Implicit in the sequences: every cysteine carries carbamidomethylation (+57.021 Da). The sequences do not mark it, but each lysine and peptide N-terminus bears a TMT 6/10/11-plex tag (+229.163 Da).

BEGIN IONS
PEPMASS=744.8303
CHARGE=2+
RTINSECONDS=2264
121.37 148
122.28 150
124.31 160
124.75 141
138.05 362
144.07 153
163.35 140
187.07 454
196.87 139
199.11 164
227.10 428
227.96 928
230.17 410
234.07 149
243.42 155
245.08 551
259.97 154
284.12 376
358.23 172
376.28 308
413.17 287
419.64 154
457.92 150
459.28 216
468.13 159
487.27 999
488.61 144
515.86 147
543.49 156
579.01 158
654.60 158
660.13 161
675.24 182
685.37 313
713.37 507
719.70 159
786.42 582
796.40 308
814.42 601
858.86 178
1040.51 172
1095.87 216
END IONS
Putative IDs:
* AGEPETPEGEED (fairly high, 85%)
* something else (very low, 15%)
Modified residues: only the fixed ones
Calculated monoisotopic mass: 1487.6467 Da
Error: -0.4 ppm
Explained intensity: 48%
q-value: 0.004
Cleavage: one end was not made by the enzyme
Stretches of unproven order: A1-G2, P4-E5, P7-E8, G9-D12
Annotation:
230.17	intact tag
245.08	y2-H2O
284.12	internal-GEP
358.23	b2
413.17	internal-GEPE
459.28	a3
487.27	b3
675.24	y6
685.37	a5
713.37	b5
786.42	a6
796.40	b6-H2O
814.42	b6
1040.51	b8

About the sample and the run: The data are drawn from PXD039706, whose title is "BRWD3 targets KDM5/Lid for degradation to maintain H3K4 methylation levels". Origin (species): Drosophila melanogaster. enzyme=trypsin. Fragmentation was carried out by HCD, with Orbitrap Fusion as the instrument.